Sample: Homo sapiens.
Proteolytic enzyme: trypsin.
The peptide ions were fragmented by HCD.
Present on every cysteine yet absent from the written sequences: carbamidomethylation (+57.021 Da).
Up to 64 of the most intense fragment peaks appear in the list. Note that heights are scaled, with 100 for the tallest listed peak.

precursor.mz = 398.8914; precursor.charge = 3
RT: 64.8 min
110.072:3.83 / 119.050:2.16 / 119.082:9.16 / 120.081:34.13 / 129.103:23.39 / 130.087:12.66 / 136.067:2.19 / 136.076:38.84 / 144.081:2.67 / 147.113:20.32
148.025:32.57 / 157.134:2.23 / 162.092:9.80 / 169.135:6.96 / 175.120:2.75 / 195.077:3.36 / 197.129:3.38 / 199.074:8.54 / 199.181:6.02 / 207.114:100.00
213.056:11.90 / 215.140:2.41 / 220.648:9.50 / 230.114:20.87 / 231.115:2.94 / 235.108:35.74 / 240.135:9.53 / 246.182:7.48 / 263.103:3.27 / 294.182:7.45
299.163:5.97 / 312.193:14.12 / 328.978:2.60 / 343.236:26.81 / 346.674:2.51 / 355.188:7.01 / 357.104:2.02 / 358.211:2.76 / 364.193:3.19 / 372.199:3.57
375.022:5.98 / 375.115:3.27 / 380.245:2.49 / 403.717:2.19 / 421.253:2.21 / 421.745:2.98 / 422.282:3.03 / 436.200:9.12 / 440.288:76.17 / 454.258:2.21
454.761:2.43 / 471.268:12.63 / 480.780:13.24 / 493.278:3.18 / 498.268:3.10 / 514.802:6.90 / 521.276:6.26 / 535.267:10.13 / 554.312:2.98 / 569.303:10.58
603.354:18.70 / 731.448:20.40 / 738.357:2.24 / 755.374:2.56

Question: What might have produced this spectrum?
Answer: {"SFTQKYPPVK": "99%"}

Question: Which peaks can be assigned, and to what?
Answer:
immonium F: 120.081
y1-H2O: 129.103
y1-NH3: 130.087
immonium Y: 136.076
y1: 147.113
internal PV-CO: 169.135
internal PV: 197.129
a2: 207.114
y4++: 220.648
internal TQ: 230.114
internal TQ isotope: 231.115
b2: 235.108
y2: 246.182
internal PPV: 294.182
y3: 343.236
internal TQK: 358.211
y7-NH3++: 421.745
y4: 440.288
y8++: 480.780
internal TQKY: 521.276
y9++: 554.312
y5: 603.354
y6: 731.448
b6: 755.374